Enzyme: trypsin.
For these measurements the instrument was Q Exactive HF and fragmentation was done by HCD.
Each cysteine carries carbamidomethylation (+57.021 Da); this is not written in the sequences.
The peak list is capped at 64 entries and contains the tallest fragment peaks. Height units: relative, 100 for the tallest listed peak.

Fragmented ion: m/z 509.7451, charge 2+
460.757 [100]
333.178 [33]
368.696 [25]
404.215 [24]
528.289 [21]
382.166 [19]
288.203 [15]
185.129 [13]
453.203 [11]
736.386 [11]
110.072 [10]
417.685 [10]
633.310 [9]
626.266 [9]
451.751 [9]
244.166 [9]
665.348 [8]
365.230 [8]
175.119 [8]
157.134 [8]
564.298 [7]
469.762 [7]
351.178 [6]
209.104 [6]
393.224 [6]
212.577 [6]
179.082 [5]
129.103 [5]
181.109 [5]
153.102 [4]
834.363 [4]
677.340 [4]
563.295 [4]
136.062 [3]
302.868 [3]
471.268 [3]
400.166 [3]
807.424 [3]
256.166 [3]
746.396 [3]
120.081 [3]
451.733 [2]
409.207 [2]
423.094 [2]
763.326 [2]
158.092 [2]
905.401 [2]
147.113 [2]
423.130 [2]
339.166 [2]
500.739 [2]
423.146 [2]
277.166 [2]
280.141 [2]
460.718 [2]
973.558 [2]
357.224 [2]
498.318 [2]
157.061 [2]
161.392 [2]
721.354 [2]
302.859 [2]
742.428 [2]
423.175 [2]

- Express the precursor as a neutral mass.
  A neutral mass of 1017.476 Da follows from (m/z − 1.00728) × 2.

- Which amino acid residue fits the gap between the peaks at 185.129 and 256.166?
  Subtraction gives 71.037, which matches the residue mass of alanine (A) (71.037).

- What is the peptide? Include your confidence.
  IAAHGNS(ph)LR
Conf.: high

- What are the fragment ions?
  110.072 -> immonium H; 157.134 -> a2; 158.092 -> y1-NH3; 175.119 -> y1; 181.109 -> AH-CO internal; 185.129 -> b2; 209.104 -> AH internal; 256.166 -> b3; 280.141 -> AAH internal; 288.203 -> y2; 333.178 -> y6-H3PO4++; 357.224 -> y3-H3PO4; 365.230 -> a4; 368.696 -> y7-H3PO4++; 382.166 -> y6++; 393.224 -> b4; 404.215 -> y8-H3PO4++; 417.685 -> y7++; 453.203 -> y8++; 460.757 -> precursor-H3PO4++; 471.268 -> y4-H3PO4; 500.739 -> precursor-H2O++; 528.289 -> y5-H3PO4; 626.266 -> y5; 633.310 -> b7-H3PO4; 665.348 -> y6-H3PO4; 736.386 -> y7-H3PO4; 746.396 -> b8-H3PO4; 763.326 -> y6; 807.424 -> y8-H3PO4; 834.363 -> y7; 905.401 -> y8

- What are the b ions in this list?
  b2, b3 and b4.